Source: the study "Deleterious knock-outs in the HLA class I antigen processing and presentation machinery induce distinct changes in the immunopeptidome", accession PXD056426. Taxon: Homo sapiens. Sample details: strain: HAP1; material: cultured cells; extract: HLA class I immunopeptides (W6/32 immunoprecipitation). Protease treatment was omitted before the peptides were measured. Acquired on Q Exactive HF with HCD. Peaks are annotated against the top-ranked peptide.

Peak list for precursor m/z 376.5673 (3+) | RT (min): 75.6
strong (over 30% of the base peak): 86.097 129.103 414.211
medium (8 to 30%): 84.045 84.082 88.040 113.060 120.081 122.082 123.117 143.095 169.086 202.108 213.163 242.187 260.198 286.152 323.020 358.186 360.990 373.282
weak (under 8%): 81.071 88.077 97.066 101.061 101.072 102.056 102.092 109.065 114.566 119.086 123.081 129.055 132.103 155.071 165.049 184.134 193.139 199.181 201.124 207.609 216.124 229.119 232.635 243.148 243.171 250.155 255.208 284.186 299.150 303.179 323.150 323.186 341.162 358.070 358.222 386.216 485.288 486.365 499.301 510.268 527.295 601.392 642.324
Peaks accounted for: L/I immonium at 86.097; b3 at 414.211; y2 at 260.198; K-NH3 immonium at 84.082; E-H2O immonium at 84.045; D immonium at 88.040; b2 at 286.152; y3 at 373.282; y2-H2O at 242.187; b5 at 642.324; a3 at 386.216; b4 at 527.295; a4 at 499.301; Q immonium at 101.072; b3 2+ at 207.609; y1 at 132.103; E immonium at 102.056; y2-NH3 at 243.171; y5 at 601.392; y4 at 486.365; b4-NH3 at 510.268
Peptide: REQLDIIKI
Match confidence: high, 99%
Competing matches: none in contention
Error: +8.0 ppm
Cleavages seen: 7 of 8
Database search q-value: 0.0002
Species: Homo sapiens
Stretches of unproven order: R1-E2